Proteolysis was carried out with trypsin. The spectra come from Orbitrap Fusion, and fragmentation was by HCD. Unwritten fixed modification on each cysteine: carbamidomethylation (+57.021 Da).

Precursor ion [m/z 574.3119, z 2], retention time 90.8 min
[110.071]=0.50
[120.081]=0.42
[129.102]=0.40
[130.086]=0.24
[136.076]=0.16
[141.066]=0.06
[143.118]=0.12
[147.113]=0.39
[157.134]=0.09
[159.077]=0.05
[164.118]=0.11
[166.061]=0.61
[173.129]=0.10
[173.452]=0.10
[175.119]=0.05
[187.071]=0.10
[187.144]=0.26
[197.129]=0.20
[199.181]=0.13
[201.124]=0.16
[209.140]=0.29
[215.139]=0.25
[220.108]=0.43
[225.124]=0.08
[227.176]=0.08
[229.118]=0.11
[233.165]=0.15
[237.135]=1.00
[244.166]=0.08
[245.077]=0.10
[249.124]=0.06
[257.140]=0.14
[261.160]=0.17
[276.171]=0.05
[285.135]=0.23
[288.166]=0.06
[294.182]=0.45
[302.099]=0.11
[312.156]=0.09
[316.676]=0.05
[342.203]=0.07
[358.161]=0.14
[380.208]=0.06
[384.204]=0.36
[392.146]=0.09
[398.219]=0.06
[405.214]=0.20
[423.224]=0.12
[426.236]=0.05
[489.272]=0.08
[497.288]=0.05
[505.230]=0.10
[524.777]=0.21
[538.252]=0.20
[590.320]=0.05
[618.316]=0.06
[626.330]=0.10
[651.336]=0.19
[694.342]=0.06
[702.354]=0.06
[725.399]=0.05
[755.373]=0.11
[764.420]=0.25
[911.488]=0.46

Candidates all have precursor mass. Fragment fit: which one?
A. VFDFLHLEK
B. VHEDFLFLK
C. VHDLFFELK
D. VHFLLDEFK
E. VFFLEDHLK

VHFLLDEFK, listed as D. Ion types: b and y; matched: 2 for A, 4 for B, 4 for C, 12 for D and 2 for E.

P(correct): 99%
Annotation: immonium H 110.07, immonium F 120.08, y1-H2O 129.10, y1-NH3 130.09, y1 147.11, LL-CO internal 199.18, LD-CO internal 201.12, a2 209.14, LL internal 227.18, LD internal 229.12, FL-CO internal 233.17, b2 237.14, DE internal 245.08, HF-CO internal 257.14, FL internal 261.16, y2-H2O 276.17, HF internal 285.14, y2 294.18, LLD internal 342.20, LDE internal 358.16, b3 384.20, DEF internal 392.15, HFL internal 398.22, y3-H2O 405.21, y3 423.22, FLLD internal 489.27, b4 497.29, LDEF internal 505.23, y8 2+ 524.78, y4 538.25, y5 651.34, b6 725.40, y6 764.42, y7 911.49